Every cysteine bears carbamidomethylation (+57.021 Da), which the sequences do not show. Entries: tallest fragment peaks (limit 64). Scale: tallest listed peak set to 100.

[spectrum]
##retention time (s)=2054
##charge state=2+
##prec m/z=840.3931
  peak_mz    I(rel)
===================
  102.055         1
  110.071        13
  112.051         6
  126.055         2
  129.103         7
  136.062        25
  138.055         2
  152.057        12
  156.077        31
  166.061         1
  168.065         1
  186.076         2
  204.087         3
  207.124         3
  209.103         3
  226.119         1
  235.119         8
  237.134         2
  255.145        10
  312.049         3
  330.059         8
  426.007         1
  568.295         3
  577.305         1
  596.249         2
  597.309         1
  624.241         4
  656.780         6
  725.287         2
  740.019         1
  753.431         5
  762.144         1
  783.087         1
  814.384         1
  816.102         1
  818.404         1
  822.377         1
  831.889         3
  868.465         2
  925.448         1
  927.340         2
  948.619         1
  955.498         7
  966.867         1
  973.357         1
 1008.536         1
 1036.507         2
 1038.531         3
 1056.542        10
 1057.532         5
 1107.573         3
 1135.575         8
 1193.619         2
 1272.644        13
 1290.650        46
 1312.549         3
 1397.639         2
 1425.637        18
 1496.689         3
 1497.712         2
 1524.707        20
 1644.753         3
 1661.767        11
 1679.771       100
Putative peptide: [Gln->pyro-Glu]-QYDPHTSDGRTAIVH [firm]
PTMs: cyclisation to pyroglutamate on the N-terminus
Elemental formula: C72H106N22O25
Monoisotopic mass: 1678.7699 Da
Error: +1.0 ppm
Share of listed intensity explained: 70%
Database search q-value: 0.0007
Precursor neutral mass: 1678.772 Da
Order taken from the database: Q1-D3, G9-A12
Interpreted peaks: 156.077 -> y1+, 255.145 -> y2+, 753.431 -> y7+, 868.465 -> y8+, 955.498 -> y9+, 1056.542 -> y10+, 597.309 -> y11++, 1290.650 -> y12+, 624.241 -> b5+, 725.287 -> b6+, 927.340 -> b8+, 1312.549 -> b12+, 656.780 -> b12++, 1425.637 -> b13+, 1524.707 -> b14+, 237.134 -> y2-H2O+, 1038.531 -> y10-H2O+, 1272.644 -> y12-H2O+, 596.249 -> a5+, 1397.639 -> a13+, 831.889 -> p-NH3++, 1679.771 -> p+, 207.124 -> PH-CO internal, 235.119 -> PH internal, 110.071 -> Imm-H

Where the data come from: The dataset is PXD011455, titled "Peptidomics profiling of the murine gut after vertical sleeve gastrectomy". Material from Mus musculus was analysed. Conditions of this sample: extract: 80% acetonitrile supernatant, HLB solid phase extraction, reduced and alkylated peptides. Protease treatment was omitted before the peptides were measured. Source instrument: Q Exactive.